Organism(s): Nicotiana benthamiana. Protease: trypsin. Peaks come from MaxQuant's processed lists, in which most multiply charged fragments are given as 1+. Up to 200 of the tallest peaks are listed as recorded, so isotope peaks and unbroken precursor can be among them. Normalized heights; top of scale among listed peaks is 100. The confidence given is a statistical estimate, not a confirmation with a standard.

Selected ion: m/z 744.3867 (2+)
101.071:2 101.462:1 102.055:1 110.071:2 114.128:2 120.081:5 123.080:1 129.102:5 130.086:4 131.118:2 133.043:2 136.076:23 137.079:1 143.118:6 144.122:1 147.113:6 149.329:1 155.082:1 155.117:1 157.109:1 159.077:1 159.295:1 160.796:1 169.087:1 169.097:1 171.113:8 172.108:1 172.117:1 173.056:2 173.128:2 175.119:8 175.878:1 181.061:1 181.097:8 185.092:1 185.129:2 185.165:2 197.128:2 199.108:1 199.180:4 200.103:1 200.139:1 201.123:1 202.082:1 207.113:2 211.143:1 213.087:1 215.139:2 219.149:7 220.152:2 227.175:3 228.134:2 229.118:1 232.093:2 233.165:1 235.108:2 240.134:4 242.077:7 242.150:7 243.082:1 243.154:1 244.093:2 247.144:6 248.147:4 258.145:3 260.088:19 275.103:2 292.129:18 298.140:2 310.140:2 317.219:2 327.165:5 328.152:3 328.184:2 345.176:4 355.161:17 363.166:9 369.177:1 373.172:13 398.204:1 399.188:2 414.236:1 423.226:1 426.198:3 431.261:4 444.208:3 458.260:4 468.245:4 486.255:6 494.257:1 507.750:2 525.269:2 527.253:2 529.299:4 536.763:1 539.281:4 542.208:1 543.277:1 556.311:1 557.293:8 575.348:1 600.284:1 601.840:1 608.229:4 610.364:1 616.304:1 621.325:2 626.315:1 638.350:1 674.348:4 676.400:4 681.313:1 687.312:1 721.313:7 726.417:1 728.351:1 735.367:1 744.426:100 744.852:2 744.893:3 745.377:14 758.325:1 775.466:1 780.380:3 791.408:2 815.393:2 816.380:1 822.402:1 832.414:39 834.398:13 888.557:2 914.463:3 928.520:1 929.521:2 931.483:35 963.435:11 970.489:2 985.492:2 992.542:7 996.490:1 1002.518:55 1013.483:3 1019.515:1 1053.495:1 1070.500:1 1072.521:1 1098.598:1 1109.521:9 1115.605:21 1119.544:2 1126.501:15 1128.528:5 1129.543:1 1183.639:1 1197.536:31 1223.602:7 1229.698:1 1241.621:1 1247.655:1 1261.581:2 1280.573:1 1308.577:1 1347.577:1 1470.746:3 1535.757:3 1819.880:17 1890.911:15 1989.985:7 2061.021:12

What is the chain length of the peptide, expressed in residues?
15 residues.

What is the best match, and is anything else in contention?
1. DGSLLAVSANENGIK, 99%

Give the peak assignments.
- 1002.518: y10
- 832.414: y8
- 931.483: y9
- 1115.605: y11
- 260.088: b3
- 355.161: b4-18
- 373.172: b4
- 557.293: b6
- 171.113: AV internal
- 242.077: b3-18
- 486.255: b5
- 147.113: y1
- 143.118: AV-28 internal
- 129.102: y1-18
- 539.281: b6-18
- 674.348: y6
- 468.245: b5-18
- 240.134: GSL-18 internal
- 458.260: a5
- 431.261: y4
- 199.180: LL-28 internal
- 130.086: y1-17
- 345.176: a4
- 529.299: a6
- 914.463: y9-17
- 258.145: GSL internal
- 227.175: LL internal
- 232.093: a3
- 185.129: LA internal
- 244.093: NE internal
- 985.492: y10-17
- 317.219: y3
- 173.056: b2
- 815.393: y8-17
- 173.128: SL-28 internal
- 201.123: SL internal
- 102.055: imm E
- 638.350: b7-18
- 414.236: y4-17
- 543.277: y5-17
- 728.351: y7-17
- 144.122: AV-28 internal isotope
- 243.082: b3-18 isotope
- 172.117: AV internal isotope
- 159.077: SA internal

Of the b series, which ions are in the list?
b2, b3, b4, b5 and b6.

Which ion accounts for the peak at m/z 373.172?
m/z 373.172 is labelled b4, which refers to the first 4 residues (DGSL), charge 1+.

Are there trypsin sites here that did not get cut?
The peptide contains none.

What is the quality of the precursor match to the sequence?
Computed m/z 744.3886, giving -2.6 ppm error.